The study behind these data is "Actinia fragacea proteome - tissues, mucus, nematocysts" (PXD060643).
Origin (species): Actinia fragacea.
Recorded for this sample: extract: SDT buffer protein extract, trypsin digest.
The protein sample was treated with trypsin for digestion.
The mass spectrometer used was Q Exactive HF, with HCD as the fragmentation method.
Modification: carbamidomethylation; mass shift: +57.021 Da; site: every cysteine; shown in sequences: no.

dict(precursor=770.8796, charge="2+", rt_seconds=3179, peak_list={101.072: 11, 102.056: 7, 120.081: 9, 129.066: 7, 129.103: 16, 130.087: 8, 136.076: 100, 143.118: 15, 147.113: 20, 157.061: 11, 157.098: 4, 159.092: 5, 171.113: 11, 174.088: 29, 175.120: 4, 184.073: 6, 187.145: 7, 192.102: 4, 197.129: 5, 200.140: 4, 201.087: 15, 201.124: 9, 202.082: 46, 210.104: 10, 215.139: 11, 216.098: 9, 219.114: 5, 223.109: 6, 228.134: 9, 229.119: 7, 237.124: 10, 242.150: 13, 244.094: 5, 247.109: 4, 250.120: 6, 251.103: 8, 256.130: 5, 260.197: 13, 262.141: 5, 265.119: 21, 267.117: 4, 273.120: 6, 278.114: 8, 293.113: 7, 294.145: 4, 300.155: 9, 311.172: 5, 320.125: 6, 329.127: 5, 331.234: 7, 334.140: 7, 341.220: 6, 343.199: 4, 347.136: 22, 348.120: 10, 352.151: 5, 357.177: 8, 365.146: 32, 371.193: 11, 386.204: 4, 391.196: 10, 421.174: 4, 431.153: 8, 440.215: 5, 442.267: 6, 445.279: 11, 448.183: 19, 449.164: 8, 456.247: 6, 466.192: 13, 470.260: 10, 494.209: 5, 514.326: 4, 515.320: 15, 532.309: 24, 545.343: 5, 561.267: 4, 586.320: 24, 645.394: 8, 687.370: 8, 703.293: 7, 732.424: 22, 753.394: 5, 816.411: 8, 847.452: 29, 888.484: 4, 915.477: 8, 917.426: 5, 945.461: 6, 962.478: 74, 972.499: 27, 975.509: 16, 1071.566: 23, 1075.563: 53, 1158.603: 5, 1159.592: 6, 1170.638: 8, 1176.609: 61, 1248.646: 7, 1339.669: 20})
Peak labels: y1-H2O (129.10), y1-NH3 (130.09), imm(Y) (136.08), y1 (147.11), a2 (174.09), b2-H2O (184.07), int. TL-CO (187.15), int. TL-H2O (197.13), int. SL (201.12), b2 (202.08), int. TL (215.14), int. SY-CO (223.11), int. LD (229.12), int. YT-CO (237.12), int. YT-H2O (247.11), int. SY (251.10), y2 (260.20), int. YT (265.12), int. SNA (273.12), y3 (331.23), int. SYT-H2O (334.14), b3-H2O (347.14), b3-NH3 (348.12), int. SYT (352.15), b3 (365.15), int. LSNA (386.20), y4 (445.28), b4-H2O (448.18), b4-NH3 (449.16), b4 (466.19), y5 (532.31), b5-H2O (561.27), y6 (645.39), y7 (732.42), y8 (847.45), y9-NH3 (945.46), y9 (962.48), y10 (1075.56), y11-H2O (1158.60), y11-NH3 (1159.59), y11 (1176.61), y12 (1339.67)
Suggested sequence: NSYTLDDSLSNALK
Confidence: high
Mods: none
Intensity explained: 62%
Bond coverage: 12 of 13
From protein: Uncharacterized protein LOC116307656 (LOC116307656, A0A6P8J2K8)
Neutral mass: 1539.745 Da
Stretches of unproven order: N1-S2